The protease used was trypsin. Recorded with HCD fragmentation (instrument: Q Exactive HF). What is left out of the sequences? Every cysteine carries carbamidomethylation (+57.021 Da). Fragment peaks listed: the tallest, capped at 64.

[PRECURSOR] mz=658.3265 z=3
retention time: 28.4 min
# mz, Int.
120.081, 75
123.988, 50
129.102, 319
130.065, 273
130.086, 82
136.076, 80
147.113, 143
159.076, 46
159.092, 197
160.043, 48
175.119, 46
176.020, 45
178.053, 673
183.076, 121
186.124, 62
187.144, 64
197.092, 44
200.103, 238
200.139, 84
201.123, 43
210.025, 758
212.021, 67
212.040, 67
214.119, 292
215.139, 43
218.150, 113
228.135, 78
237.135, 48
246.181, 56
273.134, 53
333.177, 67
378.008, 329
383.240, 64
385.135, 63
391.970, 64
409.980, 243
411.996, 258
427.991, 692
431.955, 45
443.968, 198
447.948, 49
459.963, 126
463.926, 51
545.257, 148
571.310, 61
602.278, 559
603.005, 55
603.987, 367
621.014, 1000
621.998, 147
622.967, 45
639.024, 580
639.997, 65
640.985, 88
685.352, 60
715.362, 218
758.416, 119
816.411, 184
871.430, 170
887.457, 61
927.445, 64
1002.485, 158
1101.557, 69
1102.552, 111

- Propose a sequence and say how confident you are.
  AKEEINWSAQTIGPDDAK (99%)

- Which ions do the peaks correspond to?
  129.102 (y1-H2O) | 130.086 (y1-NH3) | 147.113 (y1) | 159.092 (W immonium) | 200.139 (b2) | 201.123 (y2-NH3) | 218.150 (y2) | 273.134 (y5^2+) | 333.177 (y3) | 385.135 (int(GPDD)) | 545.257 (y5) | 571.310 (b5) | 602.278 (y6) | 685.352 (b6) | 715.362 (y7) | 816.411 (y8) | 871.430 (b7) | 927.445 (y9-NH3)
Looks chimeric with: VNVDEVGGEALGR, 2+, precursor 657.84. Ions: 175.119 (y1) | 214.119 (b2) | 758.416 (y8) | 887.457 (y9) | 1002.485 (y10) | 1101.557 (y11)